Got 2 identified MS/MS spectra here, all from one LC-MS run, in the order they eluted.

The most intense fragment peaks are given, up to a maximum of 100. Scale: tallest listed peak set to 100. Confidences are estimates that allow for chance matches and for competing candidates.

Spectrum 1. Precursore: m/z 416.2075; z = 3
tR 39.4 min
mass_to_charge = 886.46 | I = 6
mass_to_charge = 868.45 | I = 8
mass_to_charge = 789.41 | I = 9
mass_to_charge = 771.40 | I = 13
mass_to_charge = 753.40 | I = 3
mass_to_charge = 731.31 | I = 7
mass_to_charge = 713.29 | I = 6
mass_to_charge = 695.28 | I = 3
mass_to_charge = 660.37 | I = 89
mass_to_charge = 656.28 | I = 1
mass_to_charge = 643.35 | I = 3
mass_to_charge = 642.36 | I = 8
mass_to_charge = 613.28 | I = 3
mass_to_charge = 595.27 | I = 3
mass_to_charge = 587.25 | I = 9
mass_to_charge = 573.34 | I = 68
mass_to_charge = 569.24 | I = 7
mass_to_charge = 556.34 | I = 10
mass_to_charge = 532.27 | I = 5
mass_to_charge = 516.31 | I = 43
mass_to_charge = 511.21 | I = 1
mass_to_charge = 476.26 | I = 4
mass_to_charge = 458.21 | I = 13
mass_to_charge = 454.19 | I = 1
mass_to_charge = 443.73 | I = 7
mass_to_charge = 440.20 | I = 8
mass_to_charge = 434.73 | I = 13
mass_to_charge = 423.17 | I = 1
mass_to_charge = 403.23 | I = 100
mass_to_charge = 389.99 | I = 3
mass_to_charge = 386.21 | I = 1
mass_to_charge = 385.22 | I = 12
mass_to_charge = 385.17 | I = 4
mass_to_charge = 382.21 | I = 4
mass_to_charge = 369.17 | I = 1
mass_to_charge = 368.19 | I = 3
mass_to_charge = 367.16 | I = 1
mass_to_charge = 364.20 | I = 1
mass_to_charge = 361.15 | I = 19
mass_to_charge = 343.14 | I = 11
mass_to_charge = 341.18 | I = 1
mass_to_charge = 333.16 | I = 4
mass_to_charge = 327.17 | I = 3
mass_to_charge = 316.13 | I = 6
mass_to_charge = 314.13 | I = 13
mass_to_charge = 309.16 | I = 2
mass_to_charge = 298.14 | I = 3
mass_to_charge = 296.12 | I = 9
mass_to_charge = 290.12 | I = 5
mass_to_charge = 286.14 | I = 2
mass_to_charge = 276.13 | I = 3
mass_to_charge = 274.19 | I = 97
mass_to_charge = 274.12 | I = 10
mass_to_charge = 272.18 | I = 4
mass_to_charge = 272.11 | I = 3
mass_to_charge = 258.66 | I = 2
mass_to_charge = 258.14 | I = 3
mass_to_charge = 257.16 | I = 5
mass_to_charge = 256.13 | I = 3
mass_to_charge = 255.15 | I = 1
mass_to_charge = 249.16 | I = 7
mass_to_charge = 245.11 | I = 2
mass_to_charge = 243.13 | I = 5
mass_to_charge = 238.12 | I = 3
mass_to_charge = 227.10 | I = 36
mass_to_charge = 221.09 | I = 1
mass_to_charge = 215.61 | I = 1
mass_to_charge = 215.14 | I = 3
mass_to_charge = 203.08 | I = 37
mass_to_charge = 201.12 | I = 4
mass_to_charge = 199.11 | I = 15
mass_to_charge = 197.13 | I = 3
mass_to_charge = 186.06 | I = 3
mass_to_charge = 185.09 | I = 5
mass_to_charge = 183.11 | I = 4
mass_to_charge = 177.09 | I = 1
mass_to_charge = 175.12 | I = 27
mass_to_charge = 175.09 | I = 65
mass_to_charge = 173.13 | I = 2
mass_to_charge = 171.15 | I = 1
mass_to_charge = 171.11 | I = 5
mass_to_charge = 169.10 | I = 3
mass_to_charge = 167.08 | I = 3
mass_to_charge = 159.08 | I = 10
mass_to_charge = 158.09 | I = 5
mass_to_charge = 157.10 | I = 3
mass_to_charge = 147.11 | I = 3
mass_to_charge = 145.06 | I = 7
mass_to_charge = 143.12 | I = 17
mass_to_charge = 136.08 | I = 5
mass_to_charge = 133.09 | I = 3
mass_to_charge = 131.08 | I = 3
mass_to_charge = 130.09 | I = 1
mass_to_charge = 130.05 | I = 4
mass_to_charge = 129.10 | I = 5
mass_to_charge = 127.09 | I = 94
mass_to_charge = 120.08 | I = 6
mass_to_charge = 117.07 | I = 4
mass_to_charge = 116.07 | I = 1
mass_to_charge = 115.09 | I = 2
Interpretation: AMASPESGLEVR, probability 98%
Modifications: none
Precursor mass error: -1.3 ppm
Cleavages seen: 10 of 11
Fragment matches:
y1 +R: 175.12
y2 +V: 274.19
y3 +E: 403.23
y4 +L: 516.31
y4²⁺: 258.66
y5 +G: 573.34
y6 +S: 660.37
y7 +E: 789.41
y8 +P: 886.46
y8²⁺: 443.73
b2 +AM: 203.08
b3 +A: 274.12
b4 +S: 361.15
b5 +P: 458.21
b6 +E: 587.25
b8 +SG: 731.31
y1-NH3: 158.09
y2-NH3: 257.16
y3-H2O: 385.22
y6-H2O: 642.36
y7-H2O: 771.40
y8-H2O: 868.45
y8-H2O²⁺: 434.73
b4-H2O: 343.14
b5-H2O: 440.20
b6-H2O: 569.24
b7-H2O: 656.28
b8-H2O: 713.29
a2: 175.09
a4: 333.16
internal SG-CO: 117.07
internal AS-CO: 131.08
internal GL-CO: 143.12
internal SG: 145.06
internal SP-CO: 157.10
internal AS: 159.08
internal SP-H2O: 167.08
internal GL: 171.11
internal SP: 185.09
internal PE-CO: 199.11
internal LE-CO: 215.14
internal PE: 227.10
internal ASP-H2O: 238.12
internal LE: 243.13
internal ASP: 256.13
internal SGL: 258.14
internal MAS-H2O: 272.11
internal MAS: 290.12
internal SPE-H2O: 296.12
internal SPE: 314.13
internal ASPE: 385.17
internal PESGLE: 613.28

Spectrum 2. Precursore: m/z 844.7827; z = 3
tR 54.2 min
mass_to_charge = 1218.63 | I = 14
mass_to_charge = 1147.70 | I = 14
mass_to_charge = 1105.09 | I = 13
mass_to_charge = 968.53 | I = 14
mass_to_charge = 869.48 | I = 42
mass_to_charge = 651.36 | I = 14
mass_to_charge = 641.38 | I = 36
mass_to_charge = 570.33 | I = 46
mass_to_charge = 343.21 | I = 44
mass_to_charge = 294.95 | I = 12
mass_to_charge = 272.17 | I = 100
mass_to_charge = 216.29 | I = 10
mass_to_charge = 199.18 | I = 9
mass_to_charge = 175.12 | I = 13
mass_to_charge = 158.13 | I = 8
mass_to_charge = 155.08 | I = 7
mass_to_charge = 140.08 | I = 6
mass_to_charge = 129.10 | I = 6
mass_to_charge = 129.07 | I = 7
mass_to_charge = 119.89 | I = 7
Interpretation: EQLEAAKPEPVIEEVDLANLAPR at M+1, probability 90%
Modifications: none
Cleavages seen: 6 of 22
Fragment matches:
y1 +R: 175.12
y2 +P: 272.17
y3 +A: 343.21
y5 +NL: 570.33
y6 +A: 641.38
y8 +DL: 869.48

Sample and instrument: Species sampled: Homo sapiens. Proteins were proteolysed with trypsin. Spectra were acquired by HCD fragmentation.